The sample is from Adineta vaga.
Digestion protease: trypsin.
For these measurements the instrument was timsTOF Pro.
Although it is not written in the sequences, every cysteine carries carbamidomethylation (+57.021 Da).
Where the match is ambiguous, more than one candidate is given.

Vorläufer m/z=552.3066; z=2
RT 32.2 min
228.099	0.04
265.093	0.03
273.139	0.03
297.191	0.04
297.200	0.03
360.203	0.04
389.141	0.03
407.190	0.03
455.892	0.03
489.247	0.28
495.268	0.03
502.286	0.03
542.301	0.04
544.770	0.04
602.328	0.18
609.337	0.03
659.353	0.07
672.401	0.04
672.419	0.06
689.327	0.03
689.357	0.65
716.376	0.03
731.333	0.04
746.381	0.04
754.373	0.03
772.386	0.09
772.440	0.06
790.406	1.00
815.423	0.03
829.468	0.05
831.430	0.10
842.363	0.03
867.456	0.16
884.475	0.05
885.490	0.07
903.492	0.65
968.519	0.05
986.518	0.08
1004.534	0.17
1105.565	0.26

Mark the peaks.
360.203: y3+, 489.247: y4+, 602.328: y5+, 689.357: y6+, 790.406: y7+, 903.492: y8+, 1004.534: y9+, 502.286: b5+, 772.386: y7-H2O+, 885.490: y8-H2O+, 986.518: y9-H2O+

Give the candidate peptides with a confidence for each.
  VTITSIEANR [99%]

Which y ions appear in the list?
y3, y4, y5, y6, y7, y8 and y9.

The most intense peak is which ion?
Assignment for m/z 790.406: y7+, i.e. the last 7 residues (TSIEANR), charge 1+.